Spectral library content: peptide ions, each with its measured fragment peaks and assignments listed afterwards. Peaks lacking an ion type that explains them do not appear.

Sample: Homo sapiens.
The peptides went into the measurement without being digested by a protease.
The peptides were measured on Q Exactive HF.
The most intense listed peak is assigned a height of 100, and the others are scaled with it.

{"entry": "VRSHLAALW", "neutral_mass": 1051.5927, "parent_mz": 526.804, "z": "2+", "masses": [86.097,110.072,157.134,159.092,185.128,205.098,297.180,318.182,424.759,480.270,593.353,664.391,707.431,735.427,820.518,848.510], "heights": [45.95,1.71,1.55,7.19,1.43,15.76,9.10,8.26,4.76,11.19,2.06,58.94,9.79,100.00,9.26,14.50], "assignment": ["imm. L/I","imm. H","LA-CO internal","imm. W","LA internal","y1","b5 2+","y2","b8 2+","b4","b5","b6","a7","b7","a8","b8"]}
Confidence in the match: 0.99